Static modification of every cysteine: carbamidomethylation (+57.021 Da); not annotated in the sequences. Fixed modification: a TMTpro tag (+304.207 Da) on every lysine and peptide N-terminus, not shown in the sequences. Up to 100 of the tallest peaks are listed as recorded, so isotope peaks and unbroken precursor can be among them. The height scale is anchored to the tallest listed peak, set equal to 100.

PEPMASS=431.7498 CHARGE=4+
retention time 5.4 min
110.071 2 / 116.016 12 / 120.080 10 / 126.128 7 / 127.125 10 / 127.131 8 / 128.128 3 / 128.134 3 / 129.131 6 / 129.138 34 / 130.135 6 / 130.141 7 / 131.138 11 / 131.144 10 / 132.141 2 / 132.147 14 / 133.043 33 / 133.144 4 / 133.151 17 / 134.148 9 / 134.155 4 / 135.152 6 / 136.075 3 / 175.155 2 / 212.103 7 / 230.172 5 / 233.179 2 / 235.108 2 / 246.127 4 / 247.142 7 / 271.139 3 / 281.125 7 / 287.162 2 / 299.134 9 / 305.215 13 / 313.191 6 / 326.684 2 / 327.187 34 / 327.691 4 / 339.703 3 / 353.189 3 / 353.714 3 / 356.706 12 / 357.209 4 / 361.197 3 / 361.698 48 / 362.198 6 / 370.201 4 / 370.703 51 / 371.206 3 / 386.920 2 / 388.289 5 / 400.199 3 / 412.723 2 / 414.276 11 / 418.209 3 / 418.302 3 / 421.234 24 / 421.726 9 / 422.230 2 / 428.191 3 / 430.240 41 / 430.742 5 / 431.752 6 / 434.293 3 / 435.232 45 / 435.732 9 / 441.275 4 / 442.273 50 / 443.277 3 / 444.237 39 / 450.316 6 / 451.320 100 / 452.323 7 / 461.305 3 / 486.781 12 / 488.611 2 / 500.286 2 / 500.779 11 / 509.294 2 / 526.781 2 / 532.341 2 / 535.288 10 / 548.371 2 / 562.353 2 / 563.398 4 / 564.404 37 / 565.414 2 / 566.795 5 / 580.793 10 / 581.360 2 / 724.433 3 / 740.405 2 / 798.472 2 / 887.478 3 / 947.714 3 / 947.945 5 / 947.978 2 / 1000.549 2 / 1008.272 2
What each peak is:
451.32  y1
564.40  y2
724.43  y3
442.27  b1
327.19  b3^2+
740.41  b4
370.70  b4^2+
887.48  b5
444.24  b5^2+
1000.55  b6
500.78  b6^2+
580.79  b7^2+
434.29  y1-NH3
361.70  b4-H2O^2+
435.23  b5-H2O^2+
414.28  a1
431.75  parent^4+
212.10  int PN
235.11  int SF
281.13  int PNS-H2O
299.13  int PNS
110.07  Imm-H
120.08  Imm-F
133.04  Imm-C(cam)
305.22  whole tag
126.13  tag reporter
127.13  tag reporter
127.13  tag reporter
128.13  tag reporter
128.13  tag reporter
129.13  tag reporter
129.14  tag reporter
130.14  tag reporter
130.14  tag reporter
131.14  tag reporter
131.14  tag reporter
132.14  tag reporter
132.15  tag reporter
133.14  tag reporter
133.15  tag reporter
134.15  tag reporter
134.16  tag reporter
135.15  tag reporter
327.69  b3^2+ 13C
362.20  b4-H2O^2+ 13C
371.21  b4^2+ 13C
435.73  b5-H2O^2+ 13C
443.28  b1 13C
452.32  y1 13C
Candidate: HPNSFICLK (prob. 99%)
Mods: only the fixed ones
Formula: C66[13C]14H128N16[15N]4O19S
Calculated monoisotopic mass: 1722.9736 Da
Share of listed intensity explained: 74%
Backbone bonds with an ion: 7 of 8
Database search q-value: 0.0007
Protein match: Mimecan (OGN, P20774)
Position in protein: 282-290
Stretches of unproven order: P2-N3

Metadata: Biological source: Homo sapiens. Experimental condition: run type: fraction series; material: spinal cord tissue; extract: high-pH reversed-phase peptide fraction; fraction: 24. Enzyme used for proteolysis: trypsin. Spectra were recorded on Orbitrap Astral using HCD fragmentation.